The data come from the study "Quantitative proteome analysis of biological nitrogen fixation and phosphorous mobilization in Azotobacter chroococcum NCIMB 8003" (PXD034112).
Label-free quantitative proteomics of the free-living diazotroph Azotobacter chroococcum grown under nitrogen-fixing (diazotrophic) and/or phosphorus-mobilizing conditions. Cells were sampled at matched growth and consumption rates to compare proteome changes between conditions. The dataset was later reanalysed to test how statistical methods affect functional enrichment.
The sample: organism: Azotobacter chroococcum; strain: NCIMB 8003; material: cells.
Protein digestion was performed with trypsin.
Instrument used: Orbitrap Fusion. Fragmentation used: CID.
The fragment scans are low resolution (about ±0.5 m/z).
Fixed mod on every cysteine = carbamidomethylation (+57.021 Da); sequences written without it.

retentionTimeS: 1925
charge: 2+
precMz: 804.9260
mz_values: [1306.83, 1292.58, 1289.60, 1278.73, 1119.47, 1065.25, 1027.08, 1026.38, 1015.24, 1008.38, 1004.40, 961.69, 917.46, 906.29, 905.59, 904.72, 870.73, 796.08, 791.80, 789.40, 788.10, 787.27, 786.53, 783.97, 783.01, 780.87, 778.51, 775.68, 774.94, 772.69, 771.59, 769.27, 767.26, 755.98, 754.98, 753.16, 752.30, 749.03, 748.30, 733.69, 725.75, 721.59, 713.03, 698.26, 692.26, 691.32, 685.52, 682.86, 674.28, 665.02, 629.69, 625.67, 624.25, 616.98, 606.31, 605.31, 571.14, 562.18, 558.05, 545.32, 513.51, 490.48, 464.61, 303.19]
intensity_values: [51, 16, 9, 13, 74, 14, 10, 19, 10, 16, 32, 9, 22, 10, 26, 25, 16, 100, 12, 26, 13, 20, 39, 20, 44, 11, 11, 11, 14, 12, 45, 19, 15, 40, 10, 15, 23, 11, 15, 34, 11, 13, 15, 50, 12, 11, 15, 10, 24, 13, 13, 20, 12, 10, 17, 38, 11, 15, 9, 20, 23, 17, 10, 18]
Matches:
  LTFKDSDKEIEQR: near certain
Chemical formula: C69H113N19O25; Theoretical neutral mass: 1607.8155 Da; Mass error: +13.6 ppm; Share of listed intensity explained: 37%; Backbone bonds with an ion: 7 of 12; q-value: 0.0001; Observed mass: 1607.837 Da; Order not fixed by the main ion series: L1-T2, F3-K4, D7-K8, I10-E11, Q12-R13
Assigned peaks: 303.19 [y2], 545.32 [y4], 674.28 [y5], 917.46 [y7], 1004.40 [y8], 1119.47 [y9], 698.26 [y11^2+], 605.31 [b5], 692.26 [b6], 1306.83 [b11], 789.40 [b7-H2O], 1289.60 [b11-NH3], 796.08 [parent-H2O^2+], 606.31 [b5 isotope]